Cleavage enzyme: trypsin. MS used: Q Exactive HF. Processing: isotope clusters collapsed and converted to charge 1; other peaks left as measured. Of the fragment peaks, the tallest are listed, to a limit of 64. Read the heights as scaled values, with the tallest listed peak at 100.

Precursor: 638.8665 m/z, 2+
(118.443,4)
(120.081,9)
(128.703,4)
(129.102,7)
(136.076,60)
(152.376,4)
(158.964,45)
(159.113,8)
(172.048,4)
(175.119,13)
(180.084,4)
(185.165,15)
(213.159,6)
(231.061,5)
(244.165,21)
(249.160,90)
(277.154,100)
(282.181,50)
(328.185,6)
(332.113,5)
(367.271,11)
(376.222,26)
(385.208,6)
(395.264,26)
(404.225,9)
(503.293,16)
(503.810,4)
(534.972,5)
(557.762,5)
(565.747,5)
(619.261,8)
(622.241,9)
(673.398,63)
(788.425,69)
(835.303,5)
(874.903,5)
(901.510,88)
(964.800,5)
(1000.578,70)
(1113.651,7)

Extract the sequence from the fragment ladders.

Taking the precursor at m/z 638.8665 with its charge of 2+, we get a neutral mass of 1275.718 Da.

Start at 19.018 (water plus a proton) and follow the y series from the C-terminus:
y1 175.119: +156.101 = R
y3 404.225: +229.106 = a gap consistent with Q + T
y4 503.293: +99.068 = V
y6 673.398: +170.105 = a gap consistent with A + V, or G + L/I
y7 788.425: +115.027 = D
y8 901.510: +113.085 = L/I
y9 1000.578: +99.068 = V
y10 1113.651: +113.073 = L/I
Last y ion to MH+: 163.07 = Y

b ladder as read from the N-terminus, with a proton (1.007) as the base:
b2 277.154: +276.147 = a gap consistent with L/I + Y
b3 376.222: +99.068 = V

Putting the steps together: YLVLD{170.105}V{229.106}R. This is not a full sequence. Read L as L or I.

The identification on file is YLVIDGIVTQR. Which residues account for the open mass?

170.105: GI, 170.106 by calculation
229.106: TQ, 229.106 by calculation
Peptide mass: 1275.719 Da (calculated).

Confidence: almost certain, 99%
Identified fragments: 136.076 (immonium Y); 175.119 (y1); 185.165 (internal LV-CO); 213.159 (internal LV); 249.160 (a2); 277.154 (b2); 328.185 (internal VID); 376.222 (b3); 385.208 (internal VIDG); 404.225 (y3); 503.293 (y4); 673.398 (y6); 788.425 (y7); 901.510 (y8); 1000.578 (y9); 1113.651 (y10)